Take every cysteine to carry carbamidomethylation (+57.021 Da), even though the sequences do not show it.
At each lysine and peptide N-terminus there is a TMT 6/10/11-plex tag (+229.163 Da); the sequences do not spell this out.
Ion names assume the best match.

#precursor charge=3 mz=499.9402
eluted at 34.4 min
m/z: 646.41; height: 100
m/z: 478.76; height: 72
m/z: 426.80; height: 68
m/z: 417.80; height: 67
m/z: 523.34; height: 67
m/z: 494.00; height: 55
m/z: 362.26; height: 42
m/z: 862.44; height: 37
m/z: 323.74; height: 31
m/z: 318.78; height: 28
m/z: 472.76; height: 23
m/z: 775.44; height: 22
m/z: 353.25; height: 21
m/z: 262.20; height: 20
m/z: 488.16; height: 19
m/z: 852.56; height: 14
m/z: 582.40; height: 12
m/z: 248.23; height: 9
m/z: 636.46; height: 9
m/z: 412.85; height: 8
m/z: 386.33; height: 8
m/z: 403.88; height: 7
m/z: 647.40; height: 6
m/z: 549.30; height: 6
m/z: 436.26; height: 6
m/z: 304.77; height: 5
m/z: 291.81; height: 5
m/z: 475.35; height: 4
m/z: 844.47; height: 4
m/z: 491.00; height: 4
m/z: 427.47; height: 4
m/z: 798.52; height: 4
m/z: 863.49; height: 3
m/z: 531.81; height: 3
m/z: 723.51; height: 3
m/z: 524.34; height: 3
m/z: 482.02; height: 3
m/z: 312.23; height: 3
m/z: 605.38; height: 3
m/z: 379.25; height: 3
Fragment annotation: y3 +M(ox)NR 436.26; y4 +L 549.30; y5 +P 646.41; y5(2+) 323.74; y6 +E 775.44; y7 +S 862.44; y8(2+) +L 488.16; b2 +VG 386.33; b3 +H 523.34; b3(2+) 262.20; b4 +L 636.46; b4(2+) 318.78; b5 +S 723.51; b5(2+) 362.26; b6 +E 852.56; b6(2+) 426.80; b7(2+) +P 475.35; b8(2+) +L 531.81; b9(2+) +M(ox) 605.38; y6-18(2+) 379.25; y7-18 844.47; b5-18(2+) 353.25; b6-18(2+) 417.80; precursor-18(3+) 494.00; b3 M+1 524.34; y5 M+1 647.40; y7 M+1 863.49
Sequence: VGHLSEPLM(ox)NR, probability 99%
Formula: C61[13C]4H109N18[15N]O19S; Mass error: +1.0 ppm; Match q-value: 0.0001; Species: Homo sapiens; Measured neutral mass: 1496.799 Da

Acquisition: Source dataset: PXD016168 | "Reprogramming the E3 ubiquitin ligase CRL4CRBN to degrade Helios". Sample species: Homo sapiens. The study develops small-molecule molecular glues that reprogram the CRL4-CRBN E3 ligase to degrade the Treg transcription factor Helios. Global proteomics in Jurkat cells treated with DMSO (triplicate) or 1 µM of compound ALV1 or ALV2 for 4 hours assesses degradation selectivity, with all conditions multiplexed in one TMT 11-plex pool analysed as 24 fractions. Experimental condition: run type: fraction series; strain: Jurkat; material: cells; health: T-cell acute lymphoblastic leukemia cell line; time: 4 hours; tmt channels: vehicle (DMSO) x3, ALV1 1 µM, ALV2 1 µM; fraction: 17. Proteins were digested with trypsin. Instrument: Orbitrap Fusion Lumos; fragmentation: CID. MS2 resolution: low (0.5 m/z tolerance).